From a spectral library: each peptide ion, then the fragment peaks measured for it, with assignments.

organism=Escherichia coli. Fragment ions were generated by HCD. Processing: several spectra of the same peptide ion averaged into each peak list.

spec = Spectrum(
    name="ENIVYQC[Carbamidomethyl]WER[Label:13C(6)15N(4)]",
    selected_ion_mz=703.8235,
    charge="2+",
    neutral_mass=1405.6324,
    mz=np.array([90.09, 91.05, 101.07, 102.06, 105.07, 110.07, 120.08, 120.09, 122.08, 129.07, 129.10, 136.08, 137.12, 155.08, 157.06, 159.09, 166.05, 167.10, 173.13, 175.12, 181.06, 181.10, 183.11, 185.13, 185.16, 198.09, 199.07, 200.14, 201.12, 209.06, 216.10, 219.11, 226.08, 227.07, 235.14, 244.09, 289.10, 292.13, 294.14, 311.17, 314.17, 319.12, 339.17, 347.12, 355.23, 357.18, 452.16, 476.16, 482.22, 500.25, 555.35, 642.25, 660.28, 670.37, 770.32, 771.31, 788.34, 863.50, 950.39, 951.40, 1050.47, 1163.55, 1164.55, 1173.61]),
    intensity=np.array([24, 6, 12, 24, 5, 32, 24, 7, 6, 7, 19, 51, 33, 6, 8, 20, 6, 9, 20, 9, 22, 9, 8, 58, 11, 9, 26, 10, 9, 13, 14, 7, 75, 11, 7, 100, 6, 15, 26, 32, 7, 16, 18, 9, 13, 17, 11, 5, 7, 10, 12, 9, 19, 10, 5, 8, 22, 7, 5, 70, 35, 5, 6, 12]),
    assignment=["", "", "Q immonium", "a1", "", "", "", "", "", "", "", "Y immonium", "", "", "", "W immonium", "", "", "", "", "", "", "", "y1", "", "", "", "", "", "", "a2", "", "b2-H2O", "b2-NH3", "", "b2", "QC[Carbamidomethyl] internal", "YQ internal", "", "", "y2", "C[Carbamidomethyl]W-CO internal", "b3-H2O", "C[Carbamidomethyl]W internal", "", "b3", "YQC[Carbamidomethyl] internal", "C[Carbamidomethyl]WE internal", "", "y3", "", "", "y4", "", "y5-H2O", "y5-NH3", "y5", "", "", "y6", "y7", "y8", "y8 13C", ""]
)
Estimated confidence: 99%

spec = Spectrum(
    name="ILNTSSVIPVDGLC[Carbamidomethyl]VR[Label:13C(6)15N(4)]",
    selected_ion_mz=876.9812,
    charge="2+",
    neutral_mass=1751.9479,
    mz=np.array([91.05, 101.07, 102.06, 110.07, 119.05, 120.08, 120.09, 129.10, 130.06, 136.08, 137.12, 159.09, 167.10, 169.13, 171.08, 181.10, 183.15, 185.13, 188.10, 197.13, 198.09, 199.18, 209.10, 211.14, 215.14, 216.10, 223.11, 227.17, 228.13, 229.09, 243.13, 247.11, 256.13, 270.12, 275.10, 282.18, 285.12, 285.13, 292.13, 312.15, 324.23, 329.18, 331.14, 341.22, 354.14, 369.18, 372.15, 426.20, 454.26, 591.31, 614.33, 729.36, 872.44, 907.46, 925.48, 979.51, 1038.56, 1084.06, 1137.63, 1169.58, 1206.61, 1207.62, 1224.66, 1311.69]),
    intensity=np.array([13, 8, 8, 47, 7, 15, 6, 10, 17, 86, 7, 18, 9, 9, 8, 18, 12, 38, 7, 8, 9, 25, 7, 17, 31, 36, 8, 18, 12, 7, 26, 7, 7, 7, 7, 7, 6, 8, 12, 9, 8, 7, 6, 7, 8, 8, 8, 9, 7, 7, 100, 7, 7, 9, 100, 8, 28, 12, 9, 7, 8, 10, 12, 8]),
    assignment=["", "", "", "", "", "", "", "", "", "", "", "", "", "", "", "", "", "y1", "", "", "", "a2", "", "", "", "", "", "b2", "", "", "", "", "", "", "", "", "", "", "", "PVD internal", "", "LNT internal", "GLC[Carbamidomethyl] internal", "b3", "", "PVDG internal", "", "", "", "", "y5", "y6", "", "", "y8", "", "y9", "", "y10", "", "", "", "y11", "y12"]
)
Estimated confidence: 99%

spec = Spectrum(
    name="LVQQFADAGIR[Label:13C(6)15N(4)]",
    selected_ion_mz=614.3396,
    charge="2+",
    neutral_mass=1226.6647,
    mz=np.array([90.09, 92.56, 101.07, 102.06, 110.07, 115.09, 116.07, 120.08, 120.09, 128.08, 129.07, 129.10, 136.08, 137.12, 141.10, 143.12, 146.09, 158.09, 159.09, 167.09, 167.10, 169.10, 171.11, 173.09, 175.12, 185.13, 185.16, 186.12, 194.14, 201.09, 201.12, 211.12, 212.10, 213.16, 226.12, 228.13, 231.11, 239.11, 240.10, 244.09, 249.12, 257.12, 280.19, 315.13, 334.14, 337.21, 342.14, 355.23, 387.17, 408.24, 425.27, 426.27, 499.26, 541.30, 572.25, 612.33, 743.41, 759.40, 869.45, 870.44, 887.46, 936.53, 998.49, 1015.52]),
    intensity=np.array([15, 6, 38, 10, 20, 4, 5, 55, 5, 9, 18, 11, 12, 15, 5, 7, 12, 6, 6, 5, 11, 7, 4, 6, 14, 46, 46, 8, 4, 9, 5, 7, 5, 12, 6, 7, 12, 18, 21, 5, 7, 9, 6, 4, 8, 7, 4, 9, 9, 7, 6, 100, 7, 23, 7, 27, 13, 39, 6, 10, 16, 11, 11, 11]),
    assignment=["", "", "Q immonium", "", "", "", "", "F immonium", "", "", "AG internal", "", "", "", "", "GI-CO internal", "", "", "", "", "", "", "GI internal", "", "", "y1", "a2", "", "", "", "", "", "", "b2", "", "VQ internal", "", "", "", "DAG internal", "", "QQ internal", "", "ADAG internal", "FAD internal", "", "", "y3", "", "", "", "y4", "y9-H2O++", "y5", "", "y6", "", "y7", "y8-H2O", "y8-NH3", "y8", "", "y9-NH3", "y9"]
)
Estimated confidence: 99%

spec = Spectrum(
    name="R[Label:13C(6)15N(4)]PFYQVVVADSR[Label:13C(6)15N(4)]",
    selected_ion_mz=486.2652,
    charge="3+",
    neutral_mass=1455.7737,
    mz=np.array([90.09, 91.05, 101.07, 110.07, 119.05, 120.08, 120.09, 122.08, 122.10, 129.07, 129.10, 130.09, 133.06, 136.08, 137.12, 141.07, 143.12, 147.11, 167.09, 167.10, 167.12, 171.11, 171.15, 175.12, 183.11, 185.13, 185.16, 199.14, 199.18, 201.12, 217.13, 228.13, 245.13, 246.15, 246.18, 254.13, 254.15, 264.17, 271.16, 272.16, 283.14, 341.22, 357.21, 387.18, 393.23, 411.24, 440.20, 458.22, 528.28, 546.31, 557.29, 573.30, 574.30, 586.39, 591.33, 656.35, 674.36, 684.34, 701.36, 702.36, 755.42, 773.43, 801.43, 872.50]),
    intensity=np.array([6, 4, 15, 8, 3, 15, 8, 5, 5, 3, 11, 3, 6, 35, 5, 3, 7, 5, 3, 14, 5, 4, 10, 5, 4, 19, 6, 5, 3, 4, 3, 7, 3, 6, 4, 11, 4, 11, 3, 100, 3, 3, 5, 6, 3, 18, 3, 13, 4, 14, 27, 6, 17, 4, 18, 17, 17, 3, 3, 29, 8, 26, 9, 5]),
    assignment=["", "", "Q immonium", "", "", "F immonium", "", "", "", "", "", "", "", "Y immonium", "", "", "VA-CO internal", "", "", "", "y1-H2O", "VA internal", "VV-CO internal", "", "", "y1", "", "VV internal", "", "", "PF-CO internal", "QV internal", "PF internal", "", "", "", "y2-H2O", "b2", "", "y2", "", "", "", "y3", "b3-H2O", "b3", "", "y4", "", "a4", "y5", "", "b4", "", "", "", "a5", "", "", "b5", "", "a6", "b6", ""]
)
Estimated confidence: 99%

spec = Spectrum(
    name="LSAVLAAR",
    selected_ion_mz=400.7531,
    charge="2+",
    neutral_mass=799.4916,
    mz=np.array([70.07, 72.08, 74.06, 79.71, 79.72, 84.08, 86.10, 102.06, 115.09, 120.08, 124.51, 124.51, 124.52, 124.52, 124.53, 124.54, 124.55, 124.56, 124.57, 124.57, 124.59, 129.10, 130.09, 131.12, 143.08, 143.12, 147.11, 155.08, 157.10, 159.08, 171.11, 171.15, 173.13, 175.12, 176.11, 183.11, 199.14, 201.12, 213.88, 216.10, 221.13, 226.15, 231.11, 242.15, 246.18, 249.12, 254.15, 258.11, 258.14, 262.14, 270.18, 272.16, 294.18, 300.15, 301.79, 303.20, 317.19, 359.15, 375.22, 422.24, 430.28, 446.26, 529.35, 600.38]),
    intensity=np.array([11, 38, 4, 3, 3, 6, 100, 3, 8, 87, 3, 3, 6, 6, 4, 10, 14, 8, 12, 5, 3, 40, 6, 5, 3, 8, 18, 9, 6, 3, 6, 6, 14, 13, 16, 13, 5, 12, 8, 3, 13, 3, 3, 4, 5, 3, 19, 4, 3, 7, 4, 3, 8, 4, 6, 3, 7, 3, 3, 5, 12, 5, 3, 5]),
    assignment=["", "V immonium", "", "", "", "", "L/I immonium", "", "", "", "", "", "", "", "", "", "", "", "", "", "", "", "", "", "", "", "", "", "", "", "", "", "a2", "y1", "", "b2-H2O", "", "b2", "", "", "", "", "", "", "", "", "b3-H2O", "", "SAV internal", "", "", "b3", "", "", "", "", "y3", "", "", "", "y4", "", "y5", "y6"]
)
Estimated confidence: 99%